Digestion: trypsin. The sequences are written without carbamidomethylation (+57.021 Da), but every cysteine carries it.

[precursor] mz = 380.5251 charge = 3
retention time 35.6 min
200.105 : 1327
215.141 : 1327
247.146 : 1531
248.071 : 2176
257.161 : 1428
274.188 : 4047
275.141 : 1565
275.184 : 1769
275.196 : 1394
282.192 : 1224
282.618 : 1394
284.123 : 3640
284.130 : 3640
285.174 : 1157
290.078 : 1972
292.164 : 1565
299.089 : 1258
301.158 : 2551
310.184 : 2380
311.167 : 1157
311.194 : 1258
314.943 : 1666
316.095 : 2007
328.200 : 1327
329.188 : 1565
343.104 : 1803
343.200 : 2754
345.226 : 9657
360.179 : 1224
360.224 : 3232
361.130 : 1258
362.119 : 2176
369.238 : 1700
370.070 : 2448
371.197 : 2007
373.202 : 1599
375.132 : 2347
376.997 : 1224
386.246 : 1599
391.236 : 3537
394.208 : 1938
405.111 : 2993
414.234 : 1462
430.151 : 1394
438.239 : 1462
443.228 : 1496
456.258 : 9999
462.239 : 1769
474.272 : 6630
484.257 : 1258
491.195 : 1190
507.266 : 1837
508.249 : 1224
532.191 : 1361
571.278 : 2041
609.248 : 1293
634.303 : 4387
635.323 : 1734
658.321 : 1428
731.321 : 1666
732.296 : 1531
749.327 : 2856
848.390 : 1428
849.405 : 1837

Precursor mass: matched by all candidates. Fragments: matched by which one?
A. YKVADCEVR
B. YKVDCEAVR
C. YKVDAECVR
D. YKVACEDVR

Option B: YKVDCEAVR.

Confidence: secure
Fragment ions: 274.188 = y2, 345.226 = y3, 474.272 = y4, 634.303 = y5, 749.327 = y6, 848.390 = y7, 292.164 = b2, 391.236 = b3, 257.161 = y2-NH3, 328.200 = y3-NH3, 456.258 = y4-H2O, 731.321 = y6-H2O, 732.296 = y6-NH3, 275.141 = b2-NH3, 343.200 = KVD internal, 375.132 = VDC internal, 405.111 = DCE internal